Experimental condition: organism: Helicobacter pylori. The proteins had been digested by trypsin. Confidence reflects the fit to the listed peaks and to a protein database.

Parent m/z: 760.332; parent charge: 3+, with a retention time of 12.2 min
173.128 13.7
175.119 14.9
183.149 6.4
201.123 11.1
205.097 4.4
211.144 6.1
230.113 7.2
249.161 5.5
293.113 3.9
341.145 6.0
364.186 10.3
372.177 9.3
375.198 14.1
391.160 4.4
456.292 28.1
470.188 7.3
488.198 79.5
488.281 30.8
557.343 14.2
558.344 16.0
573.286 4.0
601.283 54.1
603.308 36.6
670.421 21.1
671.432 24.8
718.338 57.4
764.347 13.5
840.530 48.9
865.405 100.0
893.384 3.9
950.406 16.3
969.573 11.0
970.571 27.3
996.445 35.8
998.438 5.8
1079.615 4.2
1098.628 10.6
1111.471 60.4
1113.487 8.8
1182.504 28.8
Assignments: 175.119 y1, 375.198 y3, 488.281 y4, 603.308 y5, 718.338 y6, 865.405 y7, 996.445 y8, 1111.471 y9, 1182.504 y10, 230.113 b2, 488.198 b4, 601.283 b5, 764.347 b6, 893.384 b7, 950.406 b8, 341.145 b3-H2O, 470.188 b4-H2O, 573.286 a5, 205.097 internal GF, 293.113 internal YE, 372.177 internal EEI, 391.160 internal GFAD
Peptide call: [Carbamidomethyl]-ATEEIYEGFADMFDDLAER
Estimated confidence: 70%
Other candidates: other (30%)
Measured neutral mass: 2277.974 Da